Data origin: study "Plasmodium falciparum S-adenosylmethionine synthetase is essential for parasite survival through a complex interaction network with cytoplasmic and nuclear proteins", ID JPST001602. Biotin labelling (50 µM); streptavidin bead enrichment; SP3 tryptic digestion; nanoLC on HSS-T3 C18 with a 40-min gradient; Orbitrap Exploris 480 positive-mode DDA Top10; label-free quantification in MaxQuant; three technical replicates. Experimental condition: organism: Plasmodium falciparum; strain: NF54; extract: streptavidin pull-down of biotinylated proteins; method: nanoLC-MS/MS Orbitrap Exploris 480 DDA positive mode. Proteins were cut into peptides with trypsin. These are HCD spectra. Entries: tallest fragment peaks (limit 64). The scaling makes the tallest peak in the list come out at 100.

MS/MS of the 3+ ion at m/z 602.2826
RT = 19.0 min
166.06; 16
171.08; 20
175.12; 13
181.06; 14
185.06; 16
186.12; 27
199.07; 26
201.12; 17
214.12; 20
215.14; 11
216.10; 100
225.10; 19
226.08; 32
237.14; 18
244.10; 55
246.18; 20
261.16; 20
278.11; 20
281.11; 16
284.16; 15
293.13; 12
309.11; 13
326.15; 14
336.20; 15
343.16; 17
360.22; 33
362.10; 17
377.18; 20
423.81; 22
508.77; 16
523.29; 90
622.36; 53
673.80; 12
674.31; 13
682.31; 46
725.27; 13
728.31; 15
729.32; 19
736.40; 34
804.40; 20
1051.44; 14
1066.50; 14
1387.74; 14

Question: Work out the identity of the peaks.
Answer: 216.10 = a2+ | 523.29 = y4+ | 244.10 = b2+ | 622.36 = y5+ | 682.31 = y11++ | 736.40 = y6+ | 360.22 = y3+ | 226.08 = b2-H2O+ | 186.12 = internal NV-CO | 246.18 = y2+ | 278.11 = internal YN | 214.12 = internal NV | 377.18 = internal NVY | 237.14 = internal VH | 343.16 = b3+ | 336.20 = internal VVH | 1051.44 = b9-H2O+ | 1066.50 = y9+ | 674.31 = y11-NH3++ isotope | 673.80 = y11-NH3++

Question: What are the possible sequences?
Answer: NEVVHC(cam)DNTNVYNVK - high